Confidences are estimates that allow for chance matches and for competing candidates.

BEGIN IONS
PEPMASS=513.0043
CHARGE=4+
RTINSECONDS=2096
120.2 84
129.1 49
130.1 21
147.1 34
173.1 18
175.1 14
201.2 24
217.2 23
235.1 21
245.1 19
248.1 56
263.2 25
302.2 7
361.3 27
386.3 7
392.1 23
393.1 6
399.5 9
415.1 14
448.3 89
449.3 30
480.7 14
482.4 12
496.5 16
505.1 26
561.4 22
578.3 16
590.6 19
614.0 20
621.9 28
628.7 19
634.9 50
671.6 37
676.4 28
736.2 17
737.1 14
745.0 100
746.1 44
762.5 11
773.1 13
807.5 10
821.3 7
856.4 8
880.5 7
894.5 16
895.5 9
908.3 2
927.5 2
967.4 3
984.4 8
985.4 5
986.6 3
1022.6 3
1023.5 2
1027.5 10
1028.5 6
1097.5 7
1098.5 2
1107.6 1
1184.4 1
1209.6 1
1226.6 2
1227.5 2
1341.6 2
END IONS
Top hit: FDELKEQHQSMDISLTK
Posterior probability: 99%
Modifications: none
Monoisotopic mass: 2047.9885 Da
Cleavages seen: 13 of 16
Order not shown by the fragments: F1-D2, K5-E6, Q7-H8
Fragment ions: 147.1 -> y1, 248.1 -> y2, 361.3 -> y3, 448.3 -> y4, 561.4 -> y5, 676.4 -> y6, 807.5 -> y7, 894.5 -> y8, 1022.6 -> y9, 773.1 -> y13++, 263.2 -> b2, 392.1 -> b3, 762.5 -> b6, 1027.5 -> b8, 578.3 -> b9++, 621.9 -> b10++, 415.1 -> b10+++, 745.0 -> b12++, 129.1 -> y1-H2O, 245.1 -> b2-H2O, 235.1 -> a2, 634.9 -> y16+++ or b16+++, 120.2 -> immonium F, 393.1 -> b3 isotope, 449.3 -> y4 isotope, 895.5 -> y8 isotope, 1023.5 -> y9 isotope, 1028.5 -> b8 isotope

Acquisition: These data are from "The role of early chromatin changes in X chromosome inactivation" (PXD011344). The biological material was derived from Mus musculus. Conditions of this sample: strain: TX1072 female embryonic stem cell line or derived clone; material: embryonic stem cell nuclear extract; extract: anti-FLAG immunoprecipitation, on-bead digest. Digested with trypsin. Data were collected with HCD fragmentation on Orbitrap Fusion. Fragments were measured at unit resolution, so match them within 0.5 m/z.